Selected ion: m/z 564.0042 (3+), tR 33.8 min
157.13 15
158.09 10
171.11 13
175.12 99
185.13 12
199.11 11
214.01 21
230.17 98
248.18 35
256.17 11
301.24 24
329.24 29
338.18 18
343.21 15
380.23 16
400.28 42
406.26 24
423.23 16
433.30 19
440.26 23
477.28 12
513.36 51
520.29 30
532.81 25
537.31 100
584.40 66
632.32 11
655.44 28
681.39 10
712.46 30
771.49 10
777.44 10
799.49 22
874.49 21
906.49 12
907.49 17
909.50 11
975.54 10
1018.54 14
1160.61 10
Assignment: (+229.16)-VALAAGSPTRPPPAR [99%]
Mods: a TMT 6/10/11-plex tag on the N-terminus
Share of listed intensity explained: 78%
Cleavages seen: 11 of 14
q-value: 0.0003
Source protein: Apical junction component 1 homolog (Ajm1, A2AJA9)
Residues: 848-862
Observed mass: 1688.991 Da
Order not shown by the fragments: P8-R10, P13-A14
Interpreted peaks: 175.12 y1, 343.21 y3, 440.26 y4, 537.31 y5, 681.39 y14^2+, 329.24 b1, 400.28 b2, 513.36 b3, 584.40 b4, 655.44 b5, 712.46 b6, 799.49 b7, 158.09 y1-NH3, 423.23 y4-NH3, 520.29 y5-NH3, 777.44 y7-NH3, 874.49 y8-NH3, 1018.54 y10-NH3, 1160.61 y12-NH3, 301.24 a1, 771.49 a7, 157.13 AL-CO internal, 171.11 PT-CO internal, 185.13 AL internal, 199.11 PT internal, 256.17 ALA internal, 230.17 whole tag

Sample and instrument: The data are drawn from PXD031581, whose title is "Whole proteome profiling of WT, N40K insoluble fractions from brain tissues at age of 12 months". The biological source of the sample is Mus musculus. Recorded for this sample: run type: fraction series; material: hippocampus; time: 12 months of age; extract: RIPA-insoluble fraction (8 M urea, 2% SDS); tmt mix: wild type and N40K transgenic; fraction: 15. enzyme=trypsin. Instrument: Q Exactive HF, HCD.